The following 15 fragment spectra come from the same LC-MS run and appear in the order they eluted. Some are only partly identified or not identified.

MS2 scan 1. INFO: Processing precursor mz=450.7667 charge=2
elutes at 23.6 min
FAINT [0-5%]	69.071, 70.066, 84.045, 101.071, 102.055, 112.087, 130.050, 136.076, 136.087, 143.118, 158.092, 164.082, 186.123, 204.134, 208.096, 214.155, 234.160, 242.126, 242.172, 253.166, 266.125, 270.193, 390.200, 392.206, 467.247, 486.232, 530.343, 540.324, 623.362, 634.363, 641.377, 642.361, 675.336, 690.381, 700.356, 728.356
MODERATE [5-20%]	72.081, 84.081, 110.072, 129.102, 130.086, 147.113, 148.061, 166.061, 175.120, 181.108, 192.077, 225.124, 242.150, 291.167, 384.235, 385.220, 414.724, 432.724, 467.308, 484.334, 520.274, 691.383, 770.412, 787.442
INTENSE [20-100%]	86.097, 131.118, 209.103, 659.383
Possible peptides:
#1 IQEQRVK [fair, 65%]
Ion assignments: imm. L/I 86.097 | y5 659.383 | b2 242.150 | imm. K-NH3 84.081 | b2-NH3 225.124 | y1-H2O 129.102 | y6-H2O^2 385.220 | y6-NH3 770.412 | imm. V 72.081 | y1 147.113 | y6 787.442 | y1-NH3 130.086 | internal QRV 384.235 | imm. E-H2O 84.045 | imm. Q 101.071 | a2 214.155 | imm. E 102.055 | y5-H2O 641.377 | y5-NH3 642.361 | y4 530.343 | imm. R-NH3 112.087

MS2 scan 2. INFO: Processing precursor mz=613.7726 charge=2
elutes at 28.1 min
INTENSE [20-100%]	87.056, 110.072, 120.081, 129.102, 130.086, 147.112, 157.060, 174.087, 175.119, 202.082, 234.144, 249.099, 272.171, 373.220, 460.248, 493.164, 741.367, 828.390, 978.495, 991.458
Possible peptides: unidentified

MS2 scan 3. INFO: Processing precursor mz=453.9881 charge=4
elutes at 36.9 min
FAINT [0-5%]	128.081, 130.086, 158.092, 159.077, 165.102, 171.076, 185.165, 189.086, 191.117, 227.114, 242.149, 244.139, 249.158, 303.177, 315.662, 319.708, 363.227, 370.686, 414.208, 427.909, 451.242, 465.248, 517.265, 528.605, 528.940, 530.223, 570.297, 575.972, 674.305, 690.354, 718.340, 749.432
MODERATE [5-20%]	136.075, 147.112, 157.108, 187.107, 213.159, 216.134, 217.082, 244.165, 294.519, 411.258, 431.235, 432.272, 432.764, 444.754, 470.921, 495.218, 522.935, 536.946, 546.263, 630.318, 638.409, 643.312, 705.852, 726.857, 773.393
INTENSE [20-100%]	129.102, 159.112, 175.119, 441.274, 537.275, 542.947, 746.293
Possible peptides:
#1 SVTDEERDSRPPIRR [fair, 70%]
Ion assignments: a2 159.112 | y13^3 542.947 | y1 175.119 | y7^2 441.274 | b2 187.107 | y7^3 294.519 | y7-NH3^2 432.764 | y7-H2O^2 432.272 | y11^3 470.921 | y5 638.409 | internal TD 217.082 | y1-H2O 157.108 | y5^2 319.708 | internal SR 244.139 | y10^3 427.909 | internal TD-CO 189.086 | y1-NH3 158.092 | y14^3 575.972 | internal DEER 530.223

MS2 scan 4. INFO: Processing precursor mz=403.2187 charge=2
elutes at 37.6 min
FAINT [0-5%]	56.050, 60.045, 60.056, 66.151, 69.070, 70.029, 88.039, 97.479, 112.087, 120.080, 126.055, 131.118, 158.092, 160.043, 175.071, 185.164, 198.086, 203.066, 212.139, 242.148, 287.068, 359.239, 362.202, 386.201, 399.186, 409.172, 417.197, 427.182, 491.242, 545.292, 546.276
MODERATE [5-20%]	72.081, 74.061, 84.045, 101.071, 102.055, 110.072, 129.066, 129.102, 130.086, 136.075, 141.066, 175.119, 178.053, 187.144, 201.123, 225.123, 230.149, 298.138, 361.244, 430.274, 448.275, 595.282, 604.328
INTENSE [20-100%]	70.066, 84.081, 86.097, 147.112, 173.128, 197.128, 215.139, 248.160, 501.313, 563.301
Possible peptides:
#1 ELDLSTK [tentative, 55%]
#2 ELDSLTK [speculative, 15%]
Ion assignments (top candidate): imm. L/I 86.097 | y5 563.301 | y2 248.160 | a2 215.139 | internal LS-CO 173.128 | imm. K-NH3 84.081 | y1 147.112 | y1-H2O 129.102 | imm. E-H2O 84.045 | b2-H2O 225.123 | y4 448.275 | y1-NH3 130.086 | a1 102.055 | y4-H2O 430.274 | y2-H2O 230.149 | imm. T 74.061 | internal LS 201.123 | imm. D 88.039 | internal DLST 417.197 | y5-H2O 545.292 | y5-NH3 546.276 | imm. S 60.045

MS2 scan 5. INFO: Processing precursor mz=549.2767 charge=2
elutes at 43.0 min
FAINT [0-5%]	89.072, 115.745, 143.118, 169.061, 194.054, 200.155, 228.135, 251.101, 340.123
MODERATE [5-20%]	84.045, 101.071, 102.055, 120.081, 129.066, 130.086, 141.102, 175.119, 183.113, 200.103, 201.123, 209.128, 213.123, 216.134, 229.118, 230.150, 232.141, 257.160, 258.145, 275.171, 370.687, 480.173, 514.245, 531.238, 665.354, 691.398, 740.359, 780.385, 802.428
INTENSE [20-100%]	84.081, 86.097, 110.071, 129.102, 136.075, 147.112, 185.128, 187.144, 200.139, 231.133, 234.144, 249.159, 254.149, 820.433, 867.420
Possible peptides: unidentified

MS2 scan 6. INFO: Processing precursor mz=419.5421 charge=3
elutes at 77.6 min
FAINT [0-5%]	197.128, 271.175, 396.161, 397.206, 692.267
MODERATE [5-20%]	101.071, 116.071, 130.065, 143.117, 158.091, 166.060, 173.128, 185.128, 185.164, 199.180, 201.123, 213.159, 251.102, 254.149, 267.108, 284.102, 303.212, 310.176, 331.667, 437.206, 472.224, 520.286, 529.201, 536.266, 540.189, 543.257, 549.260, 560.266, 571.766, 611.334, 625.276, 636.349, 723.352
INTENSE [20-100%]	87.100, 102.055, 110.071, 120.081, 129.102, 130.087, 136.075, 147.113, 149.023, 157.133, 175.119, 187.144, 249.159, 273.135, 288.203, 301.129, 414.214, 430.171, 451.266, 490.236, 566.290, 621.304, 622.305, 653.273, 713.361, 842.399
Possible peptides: no peptide assigned

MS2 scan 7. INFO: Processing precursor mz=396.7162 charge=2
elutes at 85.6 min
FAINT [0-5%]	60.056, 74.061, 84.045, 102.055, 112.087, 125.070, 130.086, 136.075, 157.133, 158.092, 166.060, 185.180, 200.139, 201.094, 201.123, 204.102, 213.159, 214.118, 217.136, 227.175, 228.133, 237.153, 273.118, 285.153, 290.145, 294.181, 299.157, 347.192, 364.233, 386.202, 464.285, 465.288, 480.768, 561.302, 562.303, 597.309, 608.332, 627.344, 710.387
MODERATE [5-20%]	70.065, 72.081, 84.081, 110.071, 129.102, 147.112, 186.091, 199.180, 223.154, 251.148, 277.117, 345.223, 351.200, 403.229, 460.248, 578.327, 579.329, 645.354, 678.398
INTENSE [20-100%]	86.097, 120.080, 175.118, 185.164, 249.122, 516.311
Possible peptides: no confident match

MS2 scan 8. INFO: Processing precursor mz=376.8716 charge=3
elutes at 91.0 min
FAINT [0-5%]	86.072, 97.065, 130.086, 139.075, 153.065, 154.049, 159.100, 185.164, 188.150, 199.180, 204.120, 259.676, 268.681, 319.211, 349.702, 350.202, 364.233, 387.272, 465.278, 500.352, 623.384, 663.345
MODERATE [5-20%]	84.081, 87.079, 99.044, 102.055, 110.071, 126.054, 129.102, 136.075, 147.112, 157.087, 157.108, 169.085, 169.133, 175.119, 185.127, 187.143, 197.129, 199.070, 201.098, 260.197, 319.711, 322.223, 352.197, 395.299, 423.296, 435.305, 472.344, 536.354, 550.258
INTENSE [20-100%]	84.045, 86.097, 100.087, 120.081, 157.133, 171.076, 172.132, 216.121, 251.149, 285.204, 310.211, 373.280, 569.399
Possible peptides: unassigned

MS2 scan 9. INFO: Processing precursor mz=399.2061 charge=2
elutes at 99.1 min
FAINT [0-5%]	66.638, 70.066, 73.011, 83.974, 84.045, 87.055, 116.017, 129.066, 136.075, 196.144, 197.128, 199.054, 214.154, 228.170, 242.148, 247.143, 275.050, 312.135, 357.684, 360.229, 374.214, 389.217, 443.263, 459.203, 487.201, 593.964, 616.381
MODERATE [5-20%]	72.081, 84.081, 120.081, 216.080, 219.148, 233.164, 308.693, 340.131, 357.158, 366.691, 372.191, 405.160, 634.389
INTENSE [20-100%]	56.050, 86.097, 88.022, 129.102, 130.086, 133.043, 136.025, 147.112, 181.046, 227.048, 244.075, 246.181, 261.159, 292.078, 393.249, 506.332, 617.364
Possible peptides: none found

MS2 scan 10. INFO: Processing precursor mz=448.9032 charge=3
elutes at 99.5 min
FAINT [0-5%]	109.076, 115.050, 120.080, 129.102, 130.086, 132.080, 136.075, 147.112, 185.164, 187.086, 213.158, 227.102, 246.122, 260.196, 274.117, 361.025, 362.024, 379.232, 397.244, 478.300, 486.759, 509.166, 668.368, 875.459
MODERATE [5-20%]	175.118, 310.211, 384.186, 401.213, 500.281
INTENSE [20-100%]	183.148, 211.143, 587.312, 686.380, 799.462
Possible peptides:
#1 SWVPSYIHVEK [fair, 70%]
Ion assignments: b2 274.117 | a2 246.122 | y1-H2O 129.102 | y1 147.112 | y7 875.459 | y8^2 486.759 | y1-NH3 130.086 | imm. Y 136.075

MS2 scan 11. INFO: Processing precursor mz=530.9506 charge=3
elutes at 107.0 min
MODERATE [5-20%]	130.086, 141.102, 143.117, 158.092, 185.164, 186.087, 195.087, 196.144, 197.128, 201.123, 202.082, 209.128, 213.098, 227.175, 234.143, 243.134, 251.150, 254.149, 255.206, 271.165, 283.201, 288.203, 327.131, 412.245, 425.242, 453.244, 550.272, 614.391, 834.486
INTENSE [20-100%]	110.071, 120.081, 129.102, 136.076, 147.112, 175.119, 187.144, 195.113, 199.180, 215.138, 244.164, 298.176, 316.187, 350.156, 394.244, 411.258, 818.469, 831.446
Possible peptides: none found

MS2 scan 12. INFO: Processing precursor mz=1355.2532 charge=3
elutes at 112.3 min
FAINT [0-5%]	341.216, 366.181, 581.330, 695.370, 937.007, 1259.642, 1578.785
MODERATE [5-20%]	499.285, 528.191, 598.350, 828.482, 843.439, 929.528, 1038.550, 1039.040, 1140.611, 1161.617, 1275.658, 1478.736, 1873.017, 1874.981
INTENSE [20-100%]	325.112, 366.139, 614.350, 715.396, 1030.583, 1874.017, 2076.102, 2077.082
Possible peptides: not identified

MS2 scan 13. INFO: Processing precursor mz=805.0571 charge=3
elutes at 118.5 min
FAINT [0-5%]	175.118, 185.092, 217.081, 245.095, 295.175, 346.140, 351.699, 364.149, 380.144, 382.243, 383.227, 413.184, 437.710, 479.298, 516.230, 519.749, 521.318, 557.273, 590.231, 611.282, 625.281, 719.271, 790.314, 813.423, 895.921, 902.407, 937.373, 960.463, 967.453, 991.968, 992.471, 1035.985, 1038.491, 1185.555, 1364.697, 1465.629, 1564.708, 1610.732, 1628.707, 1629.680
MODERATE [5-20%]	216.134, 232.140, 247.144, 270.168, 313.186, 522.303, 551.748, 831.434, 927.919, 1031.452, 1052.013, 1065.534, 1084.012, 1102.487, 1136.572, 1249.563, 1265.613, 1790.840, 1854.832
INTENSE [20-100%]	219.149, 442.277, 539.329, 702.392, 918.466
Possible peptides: no reliable match

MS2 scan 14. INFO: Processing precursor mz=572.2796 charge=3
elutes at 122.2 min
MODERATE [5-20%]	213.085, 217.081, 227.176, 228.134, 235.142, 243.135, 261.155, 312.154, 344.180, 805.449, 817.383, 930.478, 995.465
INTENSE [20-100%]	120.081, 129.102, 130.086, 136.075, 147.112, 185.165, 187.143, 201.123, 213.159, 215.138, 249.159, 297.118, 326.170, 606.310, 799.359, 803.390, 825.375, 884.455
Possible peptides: unidentified

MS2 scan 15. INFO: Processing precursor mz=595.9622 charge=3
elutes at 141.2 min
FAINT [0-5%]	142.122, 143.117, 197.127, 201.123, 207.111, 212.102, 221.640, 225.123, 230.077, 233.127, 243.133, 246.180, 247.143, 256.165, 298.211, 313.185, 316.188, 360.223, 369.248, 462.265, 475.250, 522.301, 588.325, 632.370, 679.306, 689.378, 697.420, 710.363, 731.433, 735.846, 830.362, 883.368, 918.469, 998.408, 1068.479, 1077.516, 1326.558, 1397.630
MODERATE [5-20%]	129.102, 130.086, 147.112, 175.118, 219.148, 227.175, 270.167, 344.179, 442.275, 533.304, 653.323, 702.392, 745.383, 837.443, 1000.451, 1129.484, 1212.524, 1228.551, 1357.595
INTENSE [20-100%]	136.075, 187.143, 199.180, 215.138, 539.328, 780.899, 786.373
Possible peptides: no reliable match

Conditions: organism=Saccharomyces cerevisiae. Sample conditions: material: whole cell lysate, affinity pulldown eluate; medium: YPD; time: mid-exponential phase. Digestion enzyme: trypsin. MS used: Q Exactive.